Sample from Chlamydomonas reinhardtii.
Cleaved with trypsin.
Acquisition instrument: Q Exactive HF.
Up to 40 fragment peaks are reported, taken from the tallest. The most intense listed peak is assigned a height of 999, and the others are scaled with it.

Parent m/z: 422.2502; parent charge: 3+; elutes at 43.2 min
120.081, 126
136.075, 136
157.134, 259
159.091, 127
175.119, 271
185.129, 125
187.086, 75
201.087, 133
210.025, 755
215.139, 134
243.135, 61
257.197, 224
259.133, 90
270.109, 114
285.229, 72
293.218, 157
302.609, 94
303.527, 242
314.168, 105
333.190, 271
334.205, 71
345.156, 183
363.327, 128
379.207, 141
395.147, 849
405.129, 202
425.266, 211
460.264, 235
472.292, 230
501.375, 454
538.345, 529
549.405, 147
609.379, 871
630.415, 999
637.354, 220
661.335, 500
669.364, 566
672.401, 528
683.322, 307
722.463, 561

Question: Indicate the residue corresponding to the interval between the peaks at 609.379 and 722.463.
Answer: The separation is 113.084, consistent with leucine or isoleucine (L/I) at residue mass 113.084.

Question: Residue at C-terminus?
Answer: Arginine (R)

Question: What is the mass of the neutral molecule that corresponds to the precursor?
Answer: 1263.729 Da, which is the difference m/z − 1.00728 multiplied by 3.

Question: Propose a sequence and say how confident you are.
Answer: ALAESALAIIHR - 0.99

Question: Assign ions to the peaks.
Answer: [(157.134, "a2"), (175.119, "y1"), (185.129, "b2"), (314.168, "internal-LAE"), (425.266, "y3"), (538.345, "y4"), (609.379, "y5"), (722.463, "y6")]

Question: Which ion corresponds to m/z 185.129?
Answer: The ion at m/z 185.129 is b2, corresponding to the first 2 residues (AL), charge 1+.

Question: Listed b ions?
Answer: b2.

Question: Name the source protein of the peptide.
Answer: Acyl-CoA dehydrogenase (CHLRE_16g675850v5, A0A2K3CVE5), residues 379 to 390.